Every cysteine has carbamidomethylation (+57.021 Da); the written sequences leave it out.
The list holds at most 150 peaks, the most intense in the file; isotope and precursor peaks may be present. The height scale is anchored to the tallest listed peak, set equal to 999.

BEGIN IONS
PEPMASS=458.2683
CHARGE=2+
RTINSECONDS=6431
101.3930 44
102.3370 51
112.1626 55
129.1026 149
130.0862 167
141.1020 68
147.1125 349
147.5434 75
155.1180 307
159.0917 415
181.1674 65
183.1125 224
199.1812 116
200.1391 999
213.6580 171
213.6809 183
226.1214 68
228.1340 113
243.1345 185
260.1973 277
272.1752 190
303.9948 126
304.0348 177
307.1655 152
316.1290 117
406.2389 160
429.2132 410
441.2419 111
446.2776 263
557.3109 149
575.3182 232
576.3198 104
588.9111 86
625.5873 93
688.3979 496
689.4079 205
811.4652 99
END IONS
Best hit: NLLEWIK
Probability: 0.99
Close rivals: -
Elemental formula: C44H70N10O11; Theoretical neutral mass: 914.5226 Da; Protein: Imidazole glycerol phosphate synthase subunit HisF (hisF, A0AAI8MPS4); Organism: Helicobacter cinaedi; Observed mass: 914.522 Da
Labelled peaks: y1-18 129.1026; y1-17 130.0862; y1 147.1125; W immonium 159.0917; a2 200.1391; b2 228.1340; internal-LE 243.1345; y2 260.1973; internal-EW 316.1290; internal-LEW 429.2132; y3 446.2776; y4-18 557.3109; y4 575.3182; y4 isotope 576.3198; y5 688.3979

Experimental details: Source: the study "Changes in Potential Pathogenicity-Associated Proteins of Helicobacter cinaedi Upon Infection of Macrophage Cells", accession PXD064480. Taxonomy: Helicobacter cinaedi CCUG 18818 = ATCC BAA-847. The sample: strain: ATCC BAA-847. The sample was digested using trypsin. The mass spectrometer used for acquisition was Q Exactive HF.